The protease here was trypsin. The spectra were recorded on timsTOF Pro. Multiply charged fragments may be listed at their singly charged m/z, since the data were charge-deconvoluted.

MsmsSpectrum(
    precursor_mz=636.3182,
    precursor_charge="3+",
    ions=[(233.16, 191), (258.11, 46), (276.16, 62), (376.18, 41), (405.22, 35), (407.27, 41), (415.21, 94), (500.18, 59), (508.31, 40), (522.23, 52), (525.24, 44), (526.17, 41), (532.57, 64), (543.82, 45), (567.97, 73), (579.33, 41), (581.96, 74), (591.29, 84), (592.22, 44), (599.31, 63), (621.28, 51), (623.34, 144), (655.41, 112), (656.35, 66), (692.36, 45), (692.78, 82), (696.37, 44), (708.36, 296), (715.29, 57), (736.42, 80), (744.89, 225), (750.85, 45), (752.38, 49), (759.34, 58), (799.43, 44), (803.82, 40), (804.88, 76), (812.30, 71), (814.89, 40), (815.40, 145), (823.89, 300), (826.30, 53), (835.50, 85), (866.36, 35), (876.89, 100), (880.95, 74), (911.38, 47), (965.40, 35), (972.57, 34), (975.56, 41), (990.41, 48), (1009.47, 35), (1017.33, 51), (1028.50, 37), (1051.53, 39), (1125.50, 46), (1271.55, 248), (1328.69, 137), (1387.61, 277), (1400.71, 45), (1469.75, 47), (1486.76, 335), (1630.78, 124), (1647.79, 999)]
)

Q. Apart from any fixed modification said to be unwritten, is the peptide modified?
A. Yes, as follows: carbamidomethylation on C3.

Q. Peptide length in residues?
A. 16 amino acid residues.

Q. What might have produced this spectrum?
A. FIC[Carbamidomethyl]ASNQNHVLTDFIK
Confidence in the match: confident

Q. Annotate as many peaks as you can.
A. 407.27 -> y3 +FIK, 623.34 -> y5 +TD, 736.42 -> y6 +L, 835.50 -> y7 +V, 972.57 -> y8 +H, 1328.69 -> y11 +NQN, 708.36 -> y12(2+) +S, 1486.76 -> y13 +A, 823.89 -> y14(2+) +C[Carbamidomethyl], 750.85 -> b13(2+), 599.31 -> y10-NH3(2+), 656.35 -> y11-NH3(2+), 1469.75 -> y13-NH3, 814.89 -> y14-H2O(2+), 815.40 -> y14-NH3(2+)

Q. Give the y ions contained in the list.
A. y3, y5, y6, y7, y8, y11, y12, y13 and y14.

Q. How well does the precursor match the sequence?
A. The deviation from the calculated m/z of 636.3208 is -4.2 ppm.

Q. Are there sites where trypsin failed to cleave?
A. No.